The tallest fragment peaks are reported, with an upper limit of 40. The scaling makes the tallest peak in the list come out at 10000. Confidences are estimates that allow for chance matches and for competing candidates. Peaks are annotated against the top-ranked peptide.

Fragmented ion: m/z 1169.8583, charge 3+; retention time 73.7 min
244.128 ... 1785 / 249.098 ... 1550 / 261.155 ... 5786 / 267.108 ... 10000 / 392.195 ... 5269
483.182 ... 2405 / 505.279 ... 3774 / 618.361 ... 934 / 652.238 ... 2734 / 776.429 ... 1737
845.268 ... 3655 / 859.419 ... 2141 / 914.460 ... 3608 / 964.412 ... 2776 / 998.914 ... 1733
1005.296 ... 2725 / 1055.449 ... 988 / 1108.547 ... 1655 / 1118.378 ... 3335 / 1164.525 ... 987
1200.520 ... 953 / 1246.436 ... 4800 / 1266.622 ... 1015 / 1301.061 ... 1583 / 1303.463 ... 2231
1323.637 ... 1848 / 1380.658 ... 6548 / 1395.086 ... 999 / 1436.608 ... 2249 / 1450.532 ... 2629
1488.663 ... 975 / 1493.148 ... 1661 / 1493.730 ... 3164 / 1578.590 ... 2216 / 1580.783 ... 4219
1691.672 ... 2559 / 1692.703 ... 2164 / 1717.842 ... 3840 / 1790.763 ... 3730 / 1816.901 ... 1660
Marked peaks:
261.155: y2 +NK
392.195: y3 +M
505.279: y4 +L
618.361: y5 +L
776.429: y7 +GT
1108.547: y11
1266.622: y13 +GT
1323.637: y14 +G
1380.658: y15 +G
1493.730: y16 +L
1580.783: y17 +S
1717.842: y18 +H
859.419: y18++
1816.901: y19 +V
267.108: b2 +HE
483.182: b4 +SE
845.268: b7 +SC(cam)D
1005.296: b8 +C(cam)
1118.378: b9 +L
1246.436: b10 +Q
1303.463: b11 +G
652.238: b11++
1450.532: b12 +F
1578.590: b13 +Q
1691.672: b14 +I
964.412: b16++ +VH
1200.520: b22++
1301.061: b25++ +GSG
1395.086: b27++ +MG
244.128: y2-NH3
249.098: b2-H2O
998.914: b17-H2O++
1055.449: b18-H2O++
1436.608: b28-H2O++
1493.148: b29-H2O++
ID: HESESC(cam)DC(cam)LQGFQIVHSLGGGTGSGMGTLLMNK [high, 99%]
Molecular formula: C144H231N43O51S4 | Calculated mass: 3506.5687 Da | Explained intensity: 90% | Cleavages seen: 24 of 32 | Protein: Tubulin beta-1 chain (TUBB1, Q9H4B7) | Position in protein: 122-154 | Precursor neutral mass: 3506.553 Da | Order not fixed by the main ion series: H1-E2, S3-E4, S5-D7, G21-T22, G23-G25, N32-K33

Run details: This sample is of Homo sapiens origin. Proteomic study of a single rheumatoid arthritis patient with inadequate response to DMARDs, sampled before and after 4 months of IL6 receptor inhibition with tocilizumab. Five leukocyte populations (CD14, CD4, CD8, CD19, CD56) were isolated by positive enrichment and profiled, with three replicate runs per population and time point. Conditions of this sample: clinical group: rheumatoid arthritis; material: CD14+ monocytes; treatment: tocilizumab; time: 4 months; method: LC-MS/MS Q Exactive. Cleaved with trypsin. Tandem mass spectra were obtained by HCD.